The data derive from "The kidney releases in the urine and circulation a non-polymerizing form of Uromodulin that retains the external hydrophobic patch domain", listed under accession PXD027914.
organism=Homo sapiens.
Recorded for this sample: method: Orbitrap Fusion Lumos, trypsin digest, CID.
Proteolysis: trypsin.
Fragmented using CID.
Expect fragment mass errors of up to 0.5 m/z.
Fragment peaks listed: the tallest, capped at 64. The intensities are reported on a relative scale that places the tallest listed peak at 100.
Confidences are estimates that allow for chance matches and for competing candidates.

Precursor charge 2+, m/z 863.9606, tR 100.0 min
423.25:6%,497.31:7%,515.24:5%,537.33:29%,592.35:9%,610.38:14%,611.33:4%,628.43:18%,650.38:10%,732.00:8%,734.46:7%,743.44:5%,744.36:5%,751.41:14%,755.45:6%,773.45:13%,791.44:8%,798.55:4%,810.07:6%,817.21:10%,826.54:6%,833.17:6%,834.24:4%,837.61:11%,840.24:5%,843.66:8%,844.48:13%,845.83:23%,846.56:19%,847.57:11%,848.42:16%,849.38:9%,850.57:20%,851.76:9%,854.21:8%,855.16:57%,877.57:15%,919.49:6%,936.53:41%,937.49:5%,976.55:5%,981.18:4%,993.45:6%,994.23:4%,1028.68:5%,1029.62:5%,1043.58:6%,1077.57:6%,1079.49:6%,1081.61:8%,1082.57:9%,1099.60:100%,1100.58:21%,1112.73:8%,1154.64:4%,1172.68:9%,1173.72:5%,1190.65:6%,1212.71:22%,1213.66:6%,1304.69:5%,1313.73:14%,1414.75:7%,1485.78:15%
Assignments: 423.25 (y3 +TFR), 537.33 (y4 +N), 650.38 (y5 +I), 751.41 (y6 +T), 936.53 (y8 +AN), 1099.60 (y9 +Y), 1212.71 (y10 +I), 1313.73 (y11 +T), 1414.75 (y12 +T), 1485.78 (y13 +A), 743.44 (y13(2+)), 515.24 (b5), 628.43 (b6 +I), 791.44 (b7 +Y), 976.55 (b9 +AN), 1077.57 (b10 +T), 1190.65 (b11 +I), 1304.69 (b12 +N), 848.42 (y7-NH3), 919.49 (y8-NH3), 1081.61 (y9-H2O), 1082.57 (y9-NH3), 497.31 (b5-H2O), 610.38 (b6-H2O), 773.45 (b7-H2O), 844.48 (b8-H2O), 1172.68 (b11-H2O), 855.16 (parent-H2O(2+)), 849.38 (y7-NH3 13C), 937.49 (y8 13C), 1100.58 (y9 13C), 1213.66 (y10 13C)
Best match: IQATTIYANTINTFR
How sure: almost certain, 99%
Close rivals: none
Chemical formula: C77H123N21O24
Bond coverage: 10 of 14
From protein: EGF-containing fibulin-like extracellular matrix protein 1 (EFEMP1, Q12805)
Organism: Homo sapiens
Termini: one end was not made by the enzyme